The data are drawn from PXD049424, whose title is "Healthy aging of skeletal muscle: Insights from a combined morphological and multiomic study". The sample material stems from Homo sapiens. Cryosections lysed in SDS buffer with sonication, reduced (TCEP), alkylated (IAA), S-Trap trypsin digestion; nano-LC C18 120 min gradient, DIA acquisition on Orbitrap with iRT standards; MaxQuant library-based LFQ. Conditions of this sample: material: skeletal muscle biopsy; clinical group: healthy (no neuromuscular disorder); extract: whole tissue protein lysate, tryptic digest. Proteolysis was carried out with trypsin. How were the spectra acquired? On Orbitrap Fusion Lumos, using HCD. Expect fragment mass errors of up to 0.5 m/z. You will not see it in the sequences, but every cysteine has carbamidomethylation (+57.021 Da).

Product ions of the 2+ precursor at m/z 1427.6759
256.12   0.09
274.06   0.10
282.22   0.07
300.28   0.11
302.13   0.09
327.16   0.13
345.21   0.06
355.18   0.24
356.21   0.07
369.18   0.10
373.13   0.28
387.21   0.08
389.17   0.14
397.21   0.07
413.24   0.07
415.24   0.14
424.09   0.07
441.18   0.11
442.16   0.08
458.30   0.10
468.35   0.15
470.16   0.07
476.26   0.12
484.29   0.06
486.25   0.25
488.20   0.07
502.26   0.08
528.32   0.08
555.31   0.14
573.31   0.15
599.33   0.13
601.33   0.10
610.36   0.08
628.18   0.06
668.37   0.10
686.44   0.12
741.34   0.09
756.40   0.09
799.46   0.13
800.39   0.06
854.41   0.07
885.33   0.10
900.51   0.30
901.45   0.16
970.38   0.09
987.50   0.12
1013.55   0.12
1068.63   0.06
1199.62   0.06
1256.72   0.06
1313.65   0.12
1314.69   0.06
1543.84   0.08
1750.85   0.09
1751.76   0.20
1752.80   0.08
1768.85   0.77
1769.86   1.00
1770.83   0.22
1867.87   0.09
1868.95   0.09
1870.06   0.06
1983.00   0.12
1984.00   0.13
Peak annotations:
b3-H2O 256.12
b3 274.06
a4 345.21
b4-H2O 355.18
b4-H2O isotope 356.21
b4 373.13
y3 389.17
a5 or y4-H2O 458.30
b5-H2O 468.35
y4 476.26
b5 486.25
b6 599.33
b7-H2O 668.37
b7 686.44
y6 799.46
y6 isotope 800.39
b8-H2O 854.41
y16++ 885.33
y7 900.51
y7 isotope 901.45
b9 987.50
y8 1013.55
b10-H2O 1068.63
y10 1199.62
y11 1256.72
y12 1313.65
y12 isotope 1314.69
y16-H2O 1750.85
y16-NH3 1751.76
y16-NH3 isotope 1752.80
y16 1768.85
y16 isotope 1769.86
y17 1867.87
y17 isotope 1868.95
y18 1983.00
y18 isotope 1984.00
First choice: ADSVILSWDVPEDNGGGEITCYSIEK (high, 90%)
Monoisotopic mass: 2853.3015 Da
Mass error: +12.5 ppm
Explained intensity: 69%
Bonds covered: 16 of 25
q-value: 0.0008
From protein: Titin (TTN, Q8WZ42)
Residues the ladder does not order: A1-S3, P11-N14, G17-E18, C21-Y22, I24-K26